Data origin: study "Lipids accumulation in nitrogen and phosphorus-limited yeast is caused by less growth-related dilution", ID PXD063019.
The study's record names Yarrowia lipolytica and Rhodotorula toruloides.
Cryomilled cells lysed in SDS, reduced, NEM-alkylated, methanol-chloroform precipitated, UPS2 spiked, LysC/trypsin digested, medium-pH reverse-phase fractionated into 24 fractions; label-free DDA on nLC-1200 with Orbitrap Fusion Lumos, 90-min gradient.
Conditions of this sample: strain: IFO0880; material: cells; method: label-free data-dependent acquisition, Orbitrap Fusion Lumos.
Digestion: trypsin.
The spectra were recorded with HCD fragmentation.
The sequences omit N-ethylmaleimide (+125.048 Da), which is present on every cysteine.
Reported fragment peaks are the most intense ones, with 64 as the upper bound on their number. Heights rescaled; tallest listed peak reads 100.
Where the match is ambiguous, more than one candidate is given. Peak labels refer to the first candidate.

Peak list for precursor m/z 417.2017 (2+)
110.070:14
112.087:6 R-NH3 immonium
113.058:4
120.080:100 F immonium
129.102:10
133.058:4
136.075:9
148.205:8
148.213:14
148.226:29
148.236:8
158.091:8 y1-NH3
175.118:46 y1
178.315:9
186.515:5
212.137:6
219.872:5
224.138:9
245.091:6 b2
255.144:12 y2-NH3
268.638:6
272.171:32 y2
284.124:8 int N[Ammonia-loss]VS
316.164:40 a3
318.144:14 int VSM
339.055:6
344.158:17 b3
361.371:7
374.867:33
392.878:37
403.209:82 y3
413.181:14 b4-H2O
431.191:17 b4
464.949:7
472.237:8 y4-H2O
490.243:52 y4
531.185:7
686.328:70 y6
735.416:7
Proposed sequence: FN[Ammonia-loss]VSMPR
Match confidence: 75%
Could also be: anything else (25%)
Neutral mass: 832.389 Da